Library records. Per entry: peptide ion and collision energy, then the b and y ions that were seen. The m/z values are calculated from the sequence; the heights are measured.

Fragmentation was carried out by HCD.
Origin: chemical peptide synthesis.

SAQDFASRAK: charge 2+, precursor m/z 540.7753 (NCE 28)
147.113 ... 80 y1
159.076 ... 360 b2
218.150 ... 70 y2
287.135 ... 150 b3
340.198 ... 40 y6^2
374.251 ... 70 y3
397.711 ... 30 y7^2
402.162 ... 330 b4
432.204 ... 30 b8^2
461.283 ... 340 y4
461.741 ... 999 y8^2
467.723 ... 10 b9^2
497.259 ... 370 y9^2
532.320 ... 569 y5
549.230 ... 70 b5
620.267 ... 30 b6
679.389 ... 729 y6
794.416 ... 989 y7
863.401 ... 70 b8
922.474 ... 310 y8
934.438 ... 90 b9

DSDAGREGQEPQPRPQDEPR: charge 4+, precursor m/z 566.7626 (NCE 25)
203.066 ... 218 b2
272.172 ... 115 y2
318.093 ... 126 b3
389.130 ... 46 b4
401.214 ... 34 y3
407.211 ... 356 y10^3
458.691 ... 69 b9^2
497.757 ... 241 y8^2
523.213 ... 115 b10^2
561.786 ... 34 y9^2
602.253 ... 11 b6
610.313 ... 999 y10^2
625.973 ... 459 y16^3
649.652 ... 459 y17^3
674.834 ... 126 y11^2
687.995 ... 999 y18^3
717.005 ... 57 y19^3
767.374 ... 11 y13^2
788.317 ... 11 b8
831.895 ... 34 y14^2
916.375 ... 57 b9
1045.418 ... 115 b10

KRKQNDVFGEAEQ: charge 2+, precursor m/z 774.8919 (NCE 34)
147.076 ... 999 y1
276.119 ... 190 y2
285.203 ... 80 b2
347.156 ... 140 y3
385.717 ... 60 b6^2
413.298 ... 60 b3
435.251 ... 130 b7^2
476.199 ... 30 y4
508.785 ... 250 b8^2
533.220 ... 70 y5
537.296 ... 180 b9^2
541.357 ... 60 b4
601.817 ... 679 b10^2
637.336 ... 859 b11^2
655.400 ... 90 b5
680.289 ... 90 y6
701.857 ... 869 b12^2
770.427 ... 719 b6
779.357 ... 20 y7
869.495 ... 320 b7
1016.564 ... 300 b8
1073.585 ... 130 b9
1202.628 ... 320 b10
1264.580 ... 30 y11
1273.665 ... 170 b11
1402.707 ... 150 b12

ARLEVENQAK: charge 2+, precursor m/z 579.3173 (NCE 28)
147.113 ... 939 y1
218.150 ... 889 y2
228.146 ... 190 b2
341.230 ... 50 b3
346.208 ... 140 y3
349.695 ... 130 b6^2
406.717 ... 579 b7^2
460.251 ... 470 y4
465.748 ... 20 y8^2
470.272 ... 390 b4
470.746 ... 659 b8^2
506.265 ... 210 b9^2
543.799 ... 40 y9^2
569.341 ... 559 b5
589.294 ... 210 y5
688.362 ... 230 y6
698.383 ... 999 b6
812.426 ... 609 b7
817.405 ... 100 y7
930.489 ... 230 y8
940.485 ... 809 b8
1011.522 ... 879 b9

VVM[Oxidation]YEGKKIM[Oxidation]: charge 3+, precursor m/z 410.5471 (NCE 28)
166.053 ... 120 y1
199.144 ... 120 b2
279.137 ... 50 y2
296.678 ... 80 y5^2
346.180 ... 40 b3
361.199 ... 30 y6^2
407.232 ... 90 y3
442.731 ... 180 y7^2
516.249 ... 999 y8^2
535.327 ... 20 y4
565.783 ... 809 y9^2
592.349 ... 200 y5
721.391 ... 160 y6
884.455 ... 230 y7

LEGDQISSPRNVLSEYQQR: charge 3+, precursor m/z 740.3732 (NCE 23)
243.134 ... 321 b2
415.182 ... 71 b4
543.241 ... 71 b5
648.831 ... 107 b12^2
656.325 ... 107 b6
695.365 ... 143 y11^2
705.373 ... 71 b13^2
738.881 ... 178 y12^2
782.397 ... 606 y13^2
810.374 ... 107 y6
838.939 ... 250 y14^2
902.969 ... 178 y15^2
923.458 ... 71 y7
960.482 ... 71 y16^2
988.993 ... 999 y17^2
1053.514 ... 143 y18^2

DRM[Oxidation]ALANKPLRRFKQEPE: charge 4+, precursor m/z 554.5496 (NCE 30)
148.060 ... 278 y1
245.113 ... 611 y2
490.208 ... 278 b4
603.292 ... 111 b5
614.681 ... 55 b15^3
641.856 ... 55 b11^2
648.688 ... 222 y16^3
650.362 ... 444 y10^2
657.695 ... 999 b16^3
674.329 ... 111 b6
714.410 ... 55 y11^2
771.431 ... 166 y12^2
806.950 ... 222 y13^2

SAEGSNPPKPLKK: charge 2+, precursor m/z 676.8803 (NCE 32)
147.113 ... 150 y1
159.076 ... 250 b2
275.208 ... 100 y2
288.119 ... 80 b3
345.140 ... 70 b4
404.276 ... 80 y7^2
432.173 ... 30 b5
461.298 ... 60 y8^2
485.345 ... 330 y4
546.215 ... 70 b6
597.846 ... 180 y11^2
613.440 ... 40 y5
633.364 ... 50 y12^2
643.268 ... 20 b7
710.492 ... 140 y6
807.545 ... 999 y7
921.588 ... 160 y8
1008.620 ... 70 y9
1065.641 ... 170 y10
1078.553 ... 50 b11
1194.684 ... 80 y11
1206.648 ... 50 b12

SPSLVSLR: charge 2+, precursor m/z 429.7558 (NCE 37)
175.119 ... 290 y1
185.092 ... 380 b2
272.124 ... 90 b3
288.203 ... 50 y2
375.235 ... 260 y3
385.208 ... 10 b4
386.240 ... 40 y7^2
474.303 ... 519 y4
587.388 ... 350 y5
674.420 ... 999 y6
684.393 ... 60 b7
771.472 ... 40 y7

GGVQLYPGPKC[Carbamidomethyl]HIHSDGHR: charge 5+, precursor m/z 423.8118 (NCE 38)
115.050 ... 97 b2
156.593 ... 49 y2^2
175.119 ... 585 y1
185.103 ... 49 y3^2
214.119 ... 122 b3
312.178 ... 73 y2
342.177 ... 49 b4
354.662 ... 268 y6^2
369.199 ... 999 y3
448.551 ... 73 y11^3
467.558 ... 97 y12^3
479.734 ... 49 y8^2
484.226 ... 146 y4
499.909 ... 97 y13^3
559.749 ... 195 y9^2
571.258 ... 731 y5
623.797 ... 122 y10^2
672.323 ... 122 y11^2
700.834 ... 122 y12^2
708.317 ... 707 y6
821.401 ... 195 y7
958.460 ... 146 y8
1118.491 ... 97 y9

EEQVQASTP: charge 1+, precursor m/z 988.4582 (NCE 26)
387.151 ... 599 b3
486.219 ... 539 b4
503.246 ... 240 y5
614.278 ... 390 b5
685.315 ... 999 b6
772.347 ... 280 b7
873.395 ... 330 b8

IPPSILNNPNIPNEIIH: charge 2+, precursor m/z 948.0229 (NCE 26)
156.077 ... 240 y1
211.144 ... 160 b2
269.161 ... 140 y2
382.245 ... 30 y3
395.229 ... 70 b4
508.313 ... 130 b5
511.287 ... 10 y4
621.397 ... 90 b6
722.383 ... 410 y6
735.440 ... 60 b7
835.467 ... 20 y7
842.954 ... 100 y15^2
849.483 ... 130 b8
891.481 ... 999 y16^2
946.536 ... 10 b9
949.510 ... 20 y8
1046.563 ... 240 y9
1060.579 ... 80 b10
1160.606 ... 70 y10
1173.663 ... 250 b11
1274.649 ... 90 y11
1387.733 ... 90 y12
1500.817 ... 20 y13
1513.801 ... 20 b14
1587.849 ... 10 y14
1626.885 ... 40 b15
1684.902 ... 130 y15
1739.969 ... 20 b16

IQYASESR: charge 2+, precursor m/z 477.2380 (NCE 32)
175.119 ... 40 y1
242.150 ... 240 b2
262.151 ... 130 y2
391.194 ... 30 y3
405.213 ... 20 b3
478.226 ... 130 y4
549.263 ... 230 y5
712.326 ... 999 y6
840.385 ... 120 y7

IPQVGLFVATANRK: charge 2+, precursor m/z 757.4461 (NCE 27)
147.113 ... 30 y1
211.144 ... 40 b2
339.203 ... 80 b3
438.271 ... 120 b4
488.294 ... 20 y4
495.293 ... 80 b5
589.342 ... 20 y5
608.377 ... 30 b6
652.378 ... 110 y12^2
660.379 ... 150 y6
700.904 ... 999 y13^2
755.445 ... 30 b7
759.447 ... 130 y7
906.516 ... 210 y8
925.551 ... 20 b9
1019.600 ... 80 y9
1076.621 ... 330 y10
1175.690 ... 160 y11
1303.748 ... 110 y12